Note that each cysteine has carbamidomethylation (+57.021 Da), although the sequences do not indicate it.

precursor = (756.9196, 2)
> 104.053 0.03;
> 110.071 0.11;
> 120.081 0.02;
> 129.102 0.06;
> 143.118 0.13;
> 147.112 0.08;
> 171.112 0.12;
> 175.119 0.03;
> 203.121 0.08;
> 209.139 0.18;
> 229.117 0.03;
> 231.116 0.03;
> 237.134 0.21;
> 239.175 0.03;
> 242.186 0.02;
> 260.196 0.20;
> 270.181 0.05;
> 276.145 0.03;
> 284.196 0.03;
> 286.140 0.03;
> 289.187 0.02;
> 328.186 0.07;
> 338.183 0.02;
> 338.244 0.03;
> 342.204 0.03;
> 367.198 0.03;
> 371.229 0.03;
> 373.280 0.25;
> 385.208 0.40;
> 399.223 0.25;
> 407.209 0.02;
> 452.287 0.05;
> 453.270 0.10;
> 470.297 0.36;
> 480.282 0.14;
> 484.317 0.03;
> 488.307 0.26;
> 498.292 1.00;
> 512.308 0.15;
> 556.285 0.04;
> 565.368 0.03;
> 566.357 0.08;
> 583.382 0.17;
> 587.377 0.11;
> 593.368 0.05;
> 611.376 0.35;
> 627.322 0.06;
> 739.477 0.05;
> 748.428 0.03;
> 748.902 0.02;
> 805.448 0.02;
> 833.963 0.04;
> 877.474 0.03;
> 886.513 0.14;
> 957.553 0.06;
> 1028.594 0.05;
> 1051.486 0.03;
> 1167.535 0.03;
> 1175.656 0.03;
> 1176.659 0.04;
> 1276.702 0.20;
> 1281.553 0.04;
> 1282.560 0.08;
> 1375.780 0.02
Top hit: HVTFAAPAYVPALR
Estimated probability: 0.99
Modified residues: none
Theoretical neutral mass: 1511.8249 Da
Mass error: -0.2 ppm
Bonds covered: 7 of 13
Measured neutral mass: 1511.825 Da
Stretches of unproven order: P7-L13
Peak annotations:
110.071  imm. H
120.081  imm. F
175.119  y(1)
209.139  a(2)
237.134  b(2)
338.183  b(3)
556.285  b(5)
627.322  b(6)
886.513  y(8)
957.553  y(9)
1028.594  y(10)
1175.656  y(11)
1176.659  y(11) 13C
1276.702  y(12)
1375.780  y(13)

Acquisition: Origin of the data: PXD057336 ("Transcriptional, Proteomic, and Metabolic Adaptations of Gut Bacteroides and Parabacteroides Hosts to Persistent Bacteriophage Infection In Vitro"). The proteins were cleaved with trypsin. The measurements used Orbitrap Exploris 480 as the mass spectrometer and HCD for fragmentation.